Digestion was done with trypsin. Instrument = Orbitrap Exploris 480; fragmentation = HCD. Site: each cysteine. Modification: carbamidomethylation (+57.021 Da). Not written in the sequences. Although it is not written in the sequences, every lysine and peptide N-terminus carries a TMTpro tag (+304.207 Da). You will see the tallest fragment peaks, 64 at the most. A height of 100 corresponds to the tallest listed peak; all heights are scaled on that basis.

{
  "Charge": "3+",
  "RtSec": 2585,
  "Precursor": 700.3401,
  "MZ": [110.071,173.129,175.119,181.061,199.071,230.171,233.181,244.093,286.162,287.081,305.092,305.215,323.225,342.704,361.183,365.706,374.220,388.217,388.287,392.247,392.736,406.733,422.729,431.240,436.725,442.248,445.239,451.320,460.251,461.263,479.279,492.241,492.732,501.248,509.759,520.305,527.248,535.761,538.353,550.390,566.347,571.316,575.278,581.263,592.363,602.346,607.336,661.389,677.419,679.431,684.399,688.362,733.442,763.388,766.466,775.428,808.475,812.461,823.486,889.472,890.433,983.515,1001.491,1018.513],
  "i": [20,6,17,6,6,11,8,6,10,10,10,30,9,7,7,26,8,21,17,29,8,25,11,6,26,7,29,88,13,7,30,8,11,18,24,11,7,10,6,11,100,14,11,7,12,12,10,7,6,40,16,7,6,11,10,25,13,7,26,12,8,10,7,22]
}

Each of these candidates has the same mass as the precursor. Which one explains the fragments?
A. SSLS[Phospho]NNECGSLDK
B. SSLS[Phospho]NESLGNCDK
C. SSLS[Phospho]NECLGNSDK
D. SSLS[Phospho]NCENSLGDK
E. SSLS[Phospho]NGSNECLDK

Best fit: A

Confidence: 99%
Peak identities: 451.32 [y(1)+ +K] | 566.35 [y(2)+ +D] | 679.43 [y(3)+ +L] | 766.47 [y(4)+ +S] | 823.49 [y(5)+ +G] | 983.52 [y(6)+ +C] | 392.25 [b(1)+ +S] | 479.28 [b(2)+ +S] | 592.36 [b(3)+ +L] | 461.26 [b(2)-H2O+] | 661.39 [b(4)-H3PO4+] | 775.43 [b(5)-H3PO4+] | 889.47 [b(6)-H3PO4+] | 1018.51 [b(7)-H3PO4+] | 244.09 [int. NE] | 287.08 [int. CGS-H2O] | 305.09 [int. CGS] | 305.22 [intact tag]